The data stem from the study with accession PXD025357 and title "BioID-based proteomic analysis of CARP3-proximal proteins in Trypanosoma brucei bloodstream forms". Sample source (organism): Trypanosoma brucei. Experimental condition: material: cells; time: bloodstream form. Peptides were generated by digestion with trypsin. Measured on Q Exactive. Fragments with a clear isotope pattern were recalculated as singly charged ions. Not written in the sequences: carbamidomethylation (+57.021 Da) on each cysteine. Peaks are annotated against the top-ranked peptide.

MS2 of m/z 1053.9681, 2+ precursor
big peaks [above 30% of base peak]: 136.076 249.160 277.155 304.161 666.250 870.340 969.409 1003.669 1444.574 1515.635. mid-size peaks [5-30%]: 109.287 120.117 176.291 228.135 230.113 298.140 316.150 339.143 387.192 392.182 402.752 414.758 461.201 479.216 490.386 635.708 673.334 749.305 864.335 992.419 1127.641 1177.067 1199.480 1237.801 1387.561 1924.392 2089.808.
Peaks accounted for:
m/z 304.16: y2
m/z 666.25: y5
m/z 870.34: y7
m/z 969.41: y8
m/z 1515.64: y14
m/z 277.16: b2
m/z 392.18: b3
m/z 479.22: b4
m/z 461.20: b4-H2O
m/z 249.16: a2
m/z 230.11: internal-AGT
m/z 298.14: internal-LDS-H2O
m/z 316.15: internal-LDS
m/z 136.08: imm. Y
Best hit: YLDSLAGTSTEVGFSCDER - secure
PTMs: only the fixed ones | Formula: C88H135N23O35S | Calculated monoisotopic mass: 2105.9212 Da | Mass error: +0.2 ppm | Share of listed intensity explained: 61% | Bond coverage: 8 of 18 | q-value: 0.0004 | Taxon: Trypanosoma brucei | Observed mass: 2105.922 Da